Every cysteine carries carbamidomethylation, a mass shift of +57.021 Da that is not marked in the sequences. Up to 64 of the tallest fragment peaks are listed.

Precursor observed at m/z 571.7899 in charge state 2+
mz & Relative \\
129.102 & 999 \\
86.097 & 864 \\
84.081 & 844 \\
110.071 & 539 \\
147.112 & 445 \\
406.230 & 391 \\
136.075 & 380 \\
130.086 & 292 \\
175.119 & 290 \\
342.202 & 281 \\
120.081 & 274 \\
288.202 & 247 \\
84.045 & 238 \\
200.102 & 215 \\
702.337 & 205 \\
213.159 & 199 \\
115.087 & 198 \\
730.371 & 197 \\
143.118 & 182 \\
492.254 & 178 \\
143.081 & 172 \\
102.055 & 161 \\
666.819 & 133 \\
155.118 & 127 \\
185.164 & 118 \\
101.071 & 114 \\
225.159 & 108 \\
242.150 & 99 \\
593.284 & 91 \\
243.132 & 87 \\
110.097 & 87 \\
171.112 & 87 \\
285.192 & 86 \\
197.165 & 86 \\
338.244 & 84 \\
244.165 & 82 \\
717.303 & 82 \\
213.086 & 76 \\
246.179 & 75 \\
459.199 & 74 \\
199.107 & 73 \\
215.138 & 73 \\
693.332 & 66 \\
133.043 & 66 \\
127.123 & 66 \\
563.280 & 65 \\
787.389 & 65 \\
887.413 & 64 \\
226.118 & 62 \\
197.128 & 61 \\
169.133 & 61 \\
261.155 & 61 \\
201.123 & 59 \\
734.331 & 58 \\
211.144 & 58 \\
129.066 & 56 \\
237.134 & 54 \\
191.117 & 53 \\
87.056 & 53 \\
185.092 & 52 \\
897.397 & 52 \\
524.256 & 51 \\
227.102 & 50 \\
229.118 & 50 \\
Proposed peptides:
#1 (+26)-KTFDSEYVK (55%)
#2 anything else (45%)
Peaks accounted for:
E-18 immonium 84.045
K-17 immonium 84.081
E immonium 102.055
F immonium 120.081
a1 127.123
y1-18 129.102
y1-17 130.086
Y immonium 136.075
y1 147.112
b1 155.118
y2 246.179
p-17^2 563.280
b6-17 717.303
b6 734.331
y7 887.413
b7 897.397

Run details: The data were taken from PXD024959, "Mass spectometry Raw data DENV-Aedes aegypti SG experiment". Species listed for the study: Aedes aegypti and Dengue virus. enzyme=trypsin.